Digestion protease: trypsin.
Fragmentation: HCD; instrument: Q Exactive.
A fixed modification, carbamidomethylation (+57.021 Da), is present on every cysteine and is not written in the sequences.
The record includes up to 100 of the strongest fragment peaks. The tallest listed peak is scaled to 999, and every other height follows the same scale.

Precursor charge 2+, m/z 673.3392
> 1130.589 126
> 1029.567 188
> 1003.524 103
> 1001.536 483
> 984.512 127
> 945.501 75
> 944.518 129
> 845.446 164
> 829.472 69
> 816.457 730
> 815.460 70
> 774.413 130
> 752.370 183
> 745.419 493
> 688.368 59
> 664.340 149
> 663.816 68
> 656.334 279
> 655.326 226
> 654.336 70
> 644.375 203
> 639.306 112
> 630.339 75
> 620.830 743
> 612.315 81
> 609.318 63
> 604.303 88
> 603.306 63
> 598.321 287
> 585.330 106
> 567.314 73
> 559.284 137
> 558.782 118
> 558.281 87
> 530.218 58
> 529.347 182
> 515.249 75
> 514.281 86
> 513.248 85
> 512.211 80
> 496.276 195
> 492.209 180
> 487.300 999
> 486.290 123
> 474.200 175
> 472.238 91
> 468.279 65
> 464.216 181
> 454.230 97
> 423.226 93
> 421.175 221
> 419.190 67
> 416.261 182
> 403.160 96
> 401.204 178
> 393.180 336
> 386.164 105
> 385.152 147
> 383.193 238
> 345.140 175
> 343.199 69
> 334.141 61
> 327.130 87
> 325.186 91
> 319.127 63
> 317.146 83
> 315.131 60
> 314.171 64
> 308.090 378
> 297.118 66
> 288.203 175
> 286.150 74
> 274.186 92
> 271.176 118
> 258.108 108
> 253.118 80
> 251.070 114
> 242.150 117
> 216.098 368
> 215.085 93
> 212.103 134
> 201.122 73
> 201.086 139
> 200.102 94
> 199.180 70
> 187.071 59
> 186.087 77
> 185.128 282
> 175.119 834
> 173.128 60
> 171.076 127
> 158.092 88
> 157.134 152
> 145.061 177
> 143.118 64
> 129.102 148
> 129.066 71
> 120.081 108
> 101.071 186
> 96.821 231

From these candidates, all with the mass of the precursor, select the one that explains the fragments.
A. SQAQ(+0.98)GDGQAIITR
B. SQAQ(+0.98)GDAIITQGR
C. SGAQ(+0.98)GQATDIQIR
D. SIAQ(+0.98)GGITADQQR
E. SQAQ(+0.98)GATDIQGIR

Option: C; peptide: SGAQ(+0.98)GQATDIQIR. The b and y ions that match come to 3 for A, 3 for B, 14 for C, 4 for D and 4 for E.

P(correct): 99%
Annotated peaks:
101.071 imm Q
145.061 b2
158.092 y1-NH3
175.119 y1
216.098 b3
258.108 internal GAQ(+0.98)
271.176 y2-NH3
288.203 y2
315.131 internal Q(+0.98)GQ
317.146 a4
327.130 b4-H2O
345.140 b4
386.164 internal AQ(+0.98)GQ
401.204 internal ATDI
416.261 y3
512.211 b6-H2O
529.347 y4
530.218 b6
644.375 y5
664.340 precursor-H2O++
745.419 y6
816.457 y7
944.518 y8
984.512 y9-NH3
1001.536 y9
1130.589 y10